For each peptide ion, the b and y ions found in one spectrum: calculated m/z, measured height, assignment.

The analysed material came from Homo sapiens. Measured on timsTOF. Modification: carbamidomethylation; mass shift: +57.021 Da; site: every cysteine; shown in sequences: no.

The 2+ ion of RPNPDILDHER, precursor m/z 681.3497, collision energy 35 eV
441.220 54 y3
465.257 100 b4
580.284 78 b5
782.416 51 y6
897.442 23 y7
921.479 38 b8
1187.580 32 b10

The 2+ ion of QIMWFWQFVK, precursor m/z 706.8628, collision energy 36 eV
373.190 84 b3
521.308 77 y4
706.338 100 b5
707.388 73 y5
854.456 45 y6
1040.535 77 y7
1171.576 34 y8
1284.660 45 y9

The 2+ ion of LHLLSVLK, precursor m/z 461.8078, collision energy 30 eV
251.150 37 b2
260.197 44 y2
359.265 41 y3
364.234 40 b3
446.297 30 y4
477.318 4 b4
559.381 53 y5
564.350 33 b5
663.419 11 b6
672.465 100 y6
776.503 9 b7
809.524 19 y7

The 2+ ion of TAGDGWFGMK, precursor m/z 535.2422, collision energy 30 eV
230.114 32 b3
335.175 65 y3
345.140 33 b4
482.243 50 y4
588.241 21 b6
668.323 24 y5
725.344 54 y6
840.371 52 y7
897.392 100 y8
968.429 35 y9

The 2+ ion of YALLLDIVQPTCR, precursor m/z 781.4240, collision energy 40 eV
348.192 40 b3
461.276 37 b4
533.250 100 y4
574.360 38 b5
661.309 36 y5
689.387 61 b6
760.377 57 y6
802.471 43 b7
873.461 55 y7
988.488 59 y8
1101.572 16 y9

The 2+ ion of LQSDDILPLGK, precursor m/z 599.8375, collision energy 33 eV
204.134 28 y2
242.150 6 b2
317.218 22 y3
329.182 24 b3
414.271 100 y4
444.209 13 b4
527.355 53 y5
559.236 14 b5
640.439 19 y6
672.320 33 b6
755.466 18 y7
785.404 21 b7
870.493 39 y8
882.457 5 b8
957.525 73 y9
1052.562 13 b10
1085.584 19 y10

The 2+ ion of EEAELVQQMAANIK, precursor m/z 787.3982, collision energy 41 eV
374.240 97 y3
459.172 100 b4
516.314 97 y5
572.256 56 b5
647.354 23 y6
775.413 67 y7
903.472 47 y8
1002.540 37 y9
1115.624 29 y10
1244.667 44 y11

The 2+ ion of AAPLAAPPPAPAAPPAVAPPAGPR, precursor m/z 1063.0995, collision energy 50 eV
353.218 95 b4
495.293 81 b6
592.345 100 b7
665.373 47 y7
1029.584 21 y11
1096.615 84 b13
1268.711 72 y14
1533.854 41 y17

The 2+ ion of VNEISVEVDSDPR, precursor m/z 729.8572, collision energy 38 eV
214.119 66 b2
272.172 31 y2
343.161 100 b3
456.245 18 b4
474.231 31 y4
543.277 52 b5
589.258 22 y5
688.326 4 y6
817.369 27 y7
870.457 29 b8
916.437 15 y8
1003.469 36 y9
1116.553 41 y10
1245.596 20 y11
1284.595 32 b12

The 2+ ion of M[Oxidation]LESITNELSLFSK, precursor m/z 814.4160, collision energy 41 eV
261.127 49 b2
381.213 83 y3
390.169 77 b3
477.201 29 b4
494.297 58 y4
581.329 69 y5
590.285 46 b5
694.413 97 y6
823.456 39 y7
937.499 53 y8
1038.547 53 y9
1151.631 74 y10
1238.663 52 y11
1367.705 100 y12

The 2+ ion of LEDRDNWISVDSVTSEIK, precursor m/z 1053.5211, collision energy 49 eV
389.239 52 y3
476.271 79 y4
577.319 97 y5
629.289 100 b5
743.332 47 b6
763.420 47 y7
878.447 51 y8
929.411 69 b7
1042.495 80 b8
1129.527 86 b9
1343.623 68 b11

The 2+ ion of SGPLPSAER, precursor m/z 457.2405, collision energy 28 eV
462.231 58 y4
559.283 100 y5
610.320 48 b7
672.367 39 y6
769.420 36 y7

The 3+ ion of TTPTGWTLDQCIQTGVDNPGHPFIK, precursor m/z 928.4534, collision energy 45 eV
203.103 20 b2
260.197 5 y2
300.155 14 b3
398.229 15 y7^2
401.203 17 b4
407.265 4 y3
455.251 32 y8^2
458.225 18 b5
504.318 100 y4
512.764 18 y9^2
562.298 22 y10^2
590.809 20 y11^2
641.333 19 y12^2
641.377 18 y5
644.304 19 b6
698.398 11 y6
705.362 27 y13^2
745.352 13 b7
761.904 6 y14^2
795.451 73 y7
841.920 16 y15^2
858.436 10 b8
905.949 12 y16^2
909.494 34 y8
963.462 12 y17^2
973.463 11 b9
1020.004 21 y18^2
1024.521 24 y9
1070.528 25 y19^2
1101.521 20 b10
1123.589 9 y10
1163.568 16 y20^2
1180.611 13 y11
1192.079 19 y21^2
1242.602 22 y22^2
1261.552 9 b11
1262.582 12 b23^2
1281.659 31 y12
1291.129 24 y23^2
1374.636 10 b12
1409.717 15 y13
1603.742 7 b14